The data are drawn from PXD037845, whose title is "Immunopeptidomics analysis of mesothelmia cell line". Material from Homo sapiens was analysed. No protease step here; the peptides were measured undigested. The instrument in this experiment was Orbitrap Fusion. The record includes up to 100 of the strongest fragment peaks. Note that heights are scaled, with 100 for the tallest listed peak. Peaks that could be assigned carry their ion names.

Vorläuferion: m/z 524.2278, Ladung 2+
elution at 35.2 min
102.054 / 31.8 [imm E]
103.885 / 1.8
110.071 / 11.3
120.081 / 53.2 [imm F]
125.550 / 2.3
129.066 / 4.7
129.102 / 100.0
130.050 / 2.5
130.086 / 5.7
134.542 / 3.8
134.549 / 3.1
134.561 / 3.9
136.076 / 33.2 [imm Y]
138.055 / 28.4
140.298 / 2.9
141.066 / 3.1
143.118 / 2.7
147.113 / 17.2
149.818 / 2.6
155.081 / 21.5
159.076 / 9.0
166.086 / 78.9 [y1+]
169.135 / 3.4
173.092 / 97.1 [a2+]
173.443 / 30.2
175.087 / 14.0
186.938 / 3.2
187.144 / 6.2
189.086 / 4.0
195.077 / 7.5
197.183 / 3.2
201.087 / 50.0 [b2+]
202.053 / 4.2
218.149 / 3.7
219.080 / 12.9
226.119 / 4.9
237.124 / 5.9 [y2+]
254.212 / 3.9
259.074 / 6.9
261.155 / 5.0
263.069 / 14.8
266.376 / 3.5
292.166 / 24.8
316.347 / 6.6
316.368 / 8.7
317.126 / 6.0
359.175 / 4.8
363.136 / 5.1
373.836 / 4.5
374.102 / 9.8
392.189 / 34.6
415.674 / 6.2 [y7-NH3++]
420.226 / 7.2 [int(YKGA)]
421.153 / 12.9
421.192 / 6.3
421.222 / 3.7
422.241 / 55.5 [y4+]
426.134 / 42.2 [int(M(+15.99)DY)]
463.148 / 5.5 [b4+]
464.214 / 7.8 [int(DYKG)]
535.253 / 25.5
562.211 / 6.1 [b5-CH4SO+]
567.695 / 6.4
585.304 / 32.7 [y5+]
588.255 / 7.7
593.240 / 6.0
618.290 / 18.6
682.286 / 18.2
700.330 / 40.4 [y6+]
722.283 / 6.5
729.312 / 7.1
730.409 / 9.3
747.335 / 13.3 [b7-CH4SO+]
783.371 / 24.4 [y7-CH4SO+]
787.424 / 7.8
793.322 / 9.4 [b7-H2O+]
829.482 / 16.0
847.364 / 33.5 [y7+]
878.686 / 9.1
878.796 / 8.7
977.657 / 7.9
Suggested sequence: AEM(+15.99)DYKGAF
Reliability: 99%
Formula: C46H66N10O16S; Intensity explained: 50%; Bonds covered: 6 of 8; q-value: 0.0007; Precursor neutral mass: 1046.441 Da; Order not shown by the fragments: A1-E2, K6-G7